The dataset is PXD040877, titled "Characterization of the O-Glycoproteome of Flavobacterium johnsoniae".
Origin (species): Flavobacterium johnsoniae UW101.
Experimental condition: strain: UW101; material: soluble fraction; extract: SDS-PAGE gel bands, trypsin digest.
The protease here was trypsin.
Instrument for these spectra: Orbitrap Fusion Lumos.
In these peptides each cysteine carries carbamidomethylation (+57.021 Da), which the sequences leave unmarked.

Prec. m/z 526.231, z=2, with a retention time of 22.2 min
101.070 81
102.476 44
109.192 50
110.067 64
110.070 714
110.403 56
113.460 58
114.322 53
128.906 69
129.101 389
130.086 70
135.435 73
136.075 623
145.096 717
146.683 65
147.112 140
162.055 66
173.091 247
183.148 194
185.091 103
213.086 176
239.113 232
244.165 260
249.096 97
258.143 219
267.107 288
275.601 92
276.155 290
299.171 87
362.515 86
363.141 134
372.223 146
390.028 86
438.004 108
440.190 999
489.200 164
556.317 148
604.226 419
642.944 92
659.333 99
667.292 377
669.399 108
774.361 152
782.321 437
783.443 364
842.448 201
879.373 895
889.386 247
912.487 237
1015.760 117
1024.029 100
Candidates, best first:
* TAPDLM(+31.99)DEK	85%
* another sequence or form	15%
Molecular formula: C42H70N10O19S | Explained intensity: 47% | Species: Flavobacterium johnsoniae | Order taken from the database: T1-A2, L5-D7
Peak identities: y7^2 (440.190), y7 (879.373), a2 (145.096), y6 (782.321), internal PDLM(+31.99)D (604.226), y1-H2O (129.101), y5 (667.292), y2 (276.155), b2 (173.091), y2-H2O (258.143), internal PDLM(+31.99) (489.200), y1 (147.112), y1-NH3 (130.086)